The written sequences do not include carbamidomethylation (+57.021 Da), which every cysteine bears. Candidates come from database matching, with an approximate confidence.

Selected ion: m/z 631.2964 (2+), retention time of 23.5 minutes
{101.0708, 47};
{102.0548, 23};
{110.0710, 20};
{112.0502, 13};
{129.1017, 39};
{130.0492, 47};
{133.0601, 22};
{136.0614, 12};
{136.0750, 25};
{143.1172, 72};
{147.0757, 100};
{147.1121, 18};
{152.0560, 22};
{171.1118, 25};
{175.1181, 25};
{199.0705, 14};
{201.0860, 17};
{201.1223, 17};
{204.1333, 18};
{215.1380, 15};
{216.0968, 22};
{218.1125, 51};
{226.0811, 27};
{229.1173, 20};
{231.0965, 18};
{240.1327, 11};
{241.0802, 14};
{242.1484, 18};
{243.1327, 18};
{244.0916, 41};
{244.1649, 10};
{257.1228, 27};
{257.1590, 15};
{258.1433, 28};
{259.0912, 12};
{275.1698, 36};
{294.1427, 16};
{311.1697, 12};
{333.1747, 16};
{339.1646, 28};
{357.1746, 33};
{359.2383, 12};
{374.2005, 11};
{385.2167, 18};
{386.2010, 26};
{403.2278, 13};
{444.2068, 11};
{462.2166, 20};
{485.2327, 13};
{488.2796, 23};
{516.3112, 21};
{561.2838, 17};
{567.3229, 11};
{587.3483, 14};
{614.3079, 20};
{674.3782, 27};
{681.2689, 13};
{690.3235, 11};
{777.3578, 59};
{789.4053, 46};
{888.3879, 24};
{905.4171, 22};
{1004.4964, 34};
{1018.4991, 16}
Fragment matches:
- y1, 147.1121
- y2, 204.1333
- y3, 333.1747
- y4, 462.2166
- y5, 561.2838
- y6, 690.3235
- y7, 777.3578
- y8, 905.4171
- y9, 1018.4991
- b2, 244.0916
- b3, 357.1746
- b4, 485.2327
- y1-H2O, 129.1017
- y4-H2O, 444.2068
- y8-NH3, 888.3879
- b2-H2O, 226.0811
- b3-H2O, 339.1646
- a1, 102.0548
- a2, 216.0968
- immonium Q, 101.0708
Call: ENLQSEVEEGK
How sure: near certain
Explained intensity: 33%
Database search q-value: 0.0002
Neutral mass: 1260.578 Da
Residues whose order the peaks leave open: E1-N2

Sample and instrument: The biological material was derived from Actinia fragacea. Sample details: extract: SDT buffer protein extract, trypsin digest. The peptides result from digestion with trypsin. The instrument in this experiment was Q Exactive HF.